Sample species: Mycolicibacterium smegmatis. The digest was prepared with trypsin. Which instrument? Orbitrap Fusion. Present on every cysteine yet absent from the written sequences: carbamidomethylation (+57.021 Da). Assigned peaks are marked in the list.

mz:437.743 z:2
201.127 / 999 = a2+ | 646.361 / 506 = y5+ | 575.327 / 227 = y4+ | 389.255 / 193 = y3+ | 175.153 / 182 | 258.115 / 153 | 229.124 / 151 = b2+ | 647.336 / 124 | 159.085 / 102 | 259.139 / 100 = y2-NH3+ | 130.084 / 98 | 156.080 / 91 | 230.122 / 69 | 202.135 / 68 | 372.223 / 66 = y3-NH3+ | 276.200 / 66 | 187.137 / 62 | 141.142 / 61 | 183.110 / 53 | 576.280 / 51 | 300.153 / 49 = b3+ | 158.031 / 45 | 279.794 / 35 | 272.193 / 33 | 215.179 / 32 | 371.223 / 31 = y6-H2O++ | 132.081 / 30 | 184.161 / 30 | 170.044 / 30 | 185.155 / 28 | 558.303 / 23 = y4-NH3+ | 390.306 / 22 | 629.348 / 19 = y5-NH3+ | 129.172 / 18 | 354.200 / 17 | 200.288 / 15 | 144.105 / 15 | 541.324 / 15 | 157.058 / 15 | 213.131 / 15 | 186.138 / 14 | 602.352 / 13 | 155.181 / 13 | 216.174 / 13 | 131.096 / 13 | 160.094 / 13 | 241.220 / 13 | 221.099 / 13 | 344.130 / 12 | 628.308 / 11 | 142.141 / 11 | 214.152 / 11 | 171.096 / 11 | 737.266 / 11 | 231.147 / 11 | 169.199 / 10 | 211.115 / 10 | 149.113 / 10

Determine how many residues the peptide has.
7 residues in total.

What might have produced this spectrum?
DIAWLTR (confident, 98%)

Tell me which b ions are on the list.
b2 and b3.

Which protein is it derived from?
Glycogen debranching enzyme GlgX (glgX, A0QX62), residues 609 to 615.

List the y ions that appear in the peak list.
y3, y4 and y5.